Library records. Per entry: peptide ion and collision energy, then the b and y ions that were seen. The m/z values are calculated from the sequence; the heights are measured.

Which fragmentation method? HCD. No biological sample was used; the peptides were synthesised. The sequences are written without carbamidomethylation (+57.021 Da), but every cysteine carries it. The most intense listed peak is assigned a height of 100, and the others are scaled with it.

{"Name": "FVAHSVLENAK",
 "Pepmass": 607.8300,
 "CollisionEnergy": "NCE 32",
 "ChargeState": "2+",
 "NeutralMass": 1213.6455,
 "mz_array": [147.11, 218.15, 247.14, 318.18, 332.19, 442.24, 449.24, 455.24, 461.24, 484.76, 499.26, 534.30, 542.27, 574.32, 641.34, 673.39, 754.42, 760.42, 883.47, 897.48, 968.52, 997.51, 1067.58, 1068.55],
 "intensity_array": [25, 18, 47, 7, 23, 2, 87, 17, 16, 70, 3, 22, 15, 25, 12, 27, 10, 100, 15, 35, 51, 10, 2, 7],
 "label": ["y1", "y2", "b2", "b3", "y3", "b8++", "y8++", "b4", "y4", "y9++", "b9++", "y10++", "b5", "y5", "b6", "y6", "b7", "y7", "b8", "y8", "y9", "b9", "y10", "b10"]}

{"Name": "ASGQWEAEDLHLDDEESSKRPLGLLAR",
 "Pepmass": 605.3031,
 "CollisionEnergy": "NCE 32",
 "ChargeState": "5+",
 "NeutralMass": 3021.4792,
 "mz_array": [159.08, 175.12, 216.10, 246.16, 344.16, 399.92, 442.93, 485.95, 555.86, 562.63, 599.37, 646.01, 663.90, 683.71, 722.05, 728.42, 765.06, 785.93, 788.74, 831.76, 843.44, 893.78, 899.99, 968.52],
 "intensity_array": [66, 40, 19, 8, 13, 16, 12, 10, 23, 12, 56, 49, 24, 31, 35, 11, 27, 22, 100, 66, 33, 27, 41, 24],
 "label": ["b2", "y1", "b3", "y2", "b4", "y11+++", "y12+++", "y13+++", "y10++", "y15+++", "y11++", "y17+++", "y12++", "y18+++", "y19+++", "y13++", "y20+++", "y14++", "y21+++", "y22+++", "y15++", "y23+++", "y16++", "y17++"]}

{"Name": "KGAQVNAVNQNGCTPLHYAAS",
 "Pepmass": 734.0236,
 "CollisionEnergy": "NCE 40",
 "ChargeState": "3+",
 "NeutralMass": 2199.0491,
 "mz_array": [106.05, 177.09, 186.12, 335.19, 385.22, 484.29, 548.25, 598.33, 669.37, 768.44, 882.48, 1076.48],
 "intensity_array": [31, 19, 10, 30, 29, 33, 35, 42, 100, 46, 18, 12],
 "label": ["y1", "y2", "b2", "b7++", "b4", "b5", "y5", "b6", "b7", "b8", "b9", "y10"]}

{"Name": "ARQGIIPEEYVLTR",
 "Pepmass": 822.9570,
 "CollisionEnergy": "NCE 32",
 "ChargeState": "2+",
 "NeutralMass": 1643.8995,
 "mz_array": [175.12, 228.15, 276.17, 356.20, 389.25, 413.23, 433.25, 488.32, 497.77, 503.76, 526.31, 579.30, 628.84, 639.39, 651.38, 709.39, 735.90, 780.43, 787.44, 865.49, 909.47, 994.53, 1006.52, 1119.60, 1157.59, 1232.69, 1256.66, 1289.71, 1369.75, 1417.77, 1470.80],
 "intensity_array": [45, 32, 8, 7, 7, 3, 2, 3, 11, 4, 11, 12, 6, 42, 29, 2, 2, 21, 6, 18, 3, 33, 100, 32, 16, 5, 17, 18, 10, 26, 10],
 "label": ["y1", "b2", "y2", "b3", "y3", "b4", "b8++", "y4", "b9++", "y8++", "b5", "b10++", "b11++", "b6", "y5", "y12++", "b13++", "y6", "y13++", "b8", "y7", "b9", "y8", "y9", "b10", "y10", "b11", "y11", "b12", "y12", "b13"]}

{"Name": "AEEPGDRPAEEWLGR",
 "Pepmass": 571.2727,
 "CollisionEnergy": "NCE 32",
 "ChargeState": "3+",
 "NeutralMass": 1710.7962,
 "mz_array": [175.12, 201.09, 232.14, 266.16, 330.13, 345.22, 426.70, 479.24, 531.30, 557.29, 614.81, 643.32, 660.35, 691.84, 755.33, 756.37, 789.39, 820.89, 852.38, 860.43, 957.48, 1181.51],
 "intensity_array": [1, 24, 2, 1, 3, 3, 1, 1, 4, 7, 1, 10, 3, 100, 1, 20, 1, 2, 1, 1, 3, 1],
 "label": ["y1", "b2", "y2", "y4++", "b3", "y3", "b8++", "y8++", "y4", "y9++", "y10++", "y11++", "y5", "y12++", "b7", "y13++", "y6", "y14++", "b8", "y7", "y8", "b11"]}

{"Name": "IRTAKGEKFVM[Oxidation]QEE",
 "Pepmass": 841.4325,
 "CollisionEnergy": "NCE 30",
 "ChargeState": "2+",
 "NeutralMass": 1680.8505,
 "mz_array": [148.06, 270.19, 277.10, 405.16, 442.28, 516.30, 552.20, 565.84, 570.37, 639.36, 651.27, 703.38, 756.44, 767.91, 798.33, 884.53, 926.43, 1031.60, 1112.49, 1130.67, 1277.70, 1412.67],
 "intensity_array": [9, 7, 7, 19, 9, 6, 30, 22, 25, 25, 10, 50, 20, 100, 7, 44, 9, 24, 5, 51, 15, 5],
 "label": ["y1", "b2", "y2", "y3", "b4", "b9++", "y4", "b10++", "b5", "b11++", "y5", "b12++", "b7", "b13++", "y6", "b8", "y7", "b9", "y9", "b10", "b11", "y12"]}

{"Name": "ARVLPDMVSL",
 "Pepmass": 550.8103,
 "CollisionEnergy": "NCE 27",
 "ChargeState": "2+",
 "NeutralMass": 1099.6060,
 "mz_array": [132.10, 219.13, 318.20, 327.21, 392.21, 440.30, 441.75, 485.26, 652.38, 661.32, 783.42, 882.49, 969.52],
 "intensity_array": [18, 79, 3, 1, 11, 16, 6, 12, 39, 4, 100, 91, 14],
 "label": ["y1", "y2", "y3", "b3", "b7++", "b4", "b8++", "b9++", "b6", "y6", "b7", "b8", "b9"]}

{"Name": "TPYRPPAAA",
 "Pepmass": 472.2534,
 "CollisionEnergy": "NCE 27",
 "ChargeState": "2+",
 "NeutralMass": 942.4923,
 "mz_array": [161.09, 199.11, 259.64, 308.17, 329.18, 356.69, 362.17, 373.20, 392.21, 421.73, 426.23, 427.73, 518.27, 582.34, 615.32, 745.40, 783.41, 842.45, 854.45],
 "intensity_array": [15, 12, 1, 4, 2, 2, 2, 1, 17, 100, 17, 26, 11, 11, 1, 44, 19, 14, 7],
 "label": ["y2", "b2", "b4++", "b5++", "y4", "b6++", "b3", "y7++", "b7++", "y8++", "y5", "b8++", "b4", "y6", "b5", "y7", "b7", "y8", "b8"]}